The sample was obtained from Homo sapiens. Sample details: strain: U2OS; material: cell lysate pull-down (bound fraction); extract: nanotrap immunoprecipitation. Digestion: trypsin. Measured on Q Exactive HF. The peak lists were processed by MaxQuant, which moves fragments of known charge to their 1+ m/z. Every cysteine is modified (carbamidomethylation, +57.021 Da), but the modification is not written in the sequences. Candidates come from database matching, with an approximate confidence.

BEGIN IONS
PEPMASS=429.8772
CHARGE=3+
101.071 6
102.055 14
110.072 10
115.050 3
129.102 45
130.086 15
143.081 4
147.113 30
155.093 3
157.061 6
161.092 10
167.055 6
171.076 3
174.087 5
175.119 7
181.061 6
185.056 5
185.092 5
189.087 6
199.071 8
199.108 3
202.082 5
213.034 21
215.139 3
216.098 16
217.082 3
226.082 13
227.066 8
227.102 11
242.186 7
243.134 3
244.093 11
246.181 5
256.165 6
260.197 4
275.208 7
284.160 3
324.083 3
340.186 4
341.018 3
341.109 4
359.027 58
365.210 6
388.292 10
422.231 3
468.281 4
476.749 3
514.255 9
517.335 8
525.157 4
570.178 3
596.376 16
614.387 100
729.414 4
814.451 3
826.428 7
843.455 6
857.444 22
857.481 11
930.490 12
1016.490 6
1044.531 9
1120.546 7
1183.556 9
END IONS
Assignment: NENSNDPELKK
Estimated probability: 0.99
Close rivals: none
Mods: none
Molecular formula: C52H86N16O22
Mass error: -0.4 ppm
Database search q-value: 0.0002
Organism: Homo sapiens
Neutral mass: 1286.610 Da
Assigned peaks:
| m/z | ion |
|---|---|
| 147.113 | y1 |
| 275.208 | y2 |
| 388.292 | y3 |
| 517.335 | y4 |
| 614.387 | y5 |
| 729.414 | y6 |
| 365.210 | y6²⁺ |
| 843.455 | y7 |
| 422.231 | y7²⁺ |
| 930.490 | y8 |
| 1044.531 | y9 |
| 244.093 | b2 |
| 129.102 | y1-H2O |
| 130.086 | y1-NH3 |
| 596.376 | y5-H2O |
| 826.428 | y7-NH3 |
| 514.255 | y9-NH3²⁺ |
| 226.082 | b2-H2O |
| 227.066 | b2-NH3 |
| 341.109 | b3-NH3 |
| 216.098 | a2 |
| 174.087 | int NS-CO |
| 199.108 | int PE-CO |
| 202.082 | int NS |
| 215.139 | int EL-CO |
| 227.102 | int PE |
| 242.186 | int LK |
| 243.134 | int EL |
| 340.186 | int PEL |
| 468.281 | int PELK |
| 102.055 | Imm-E |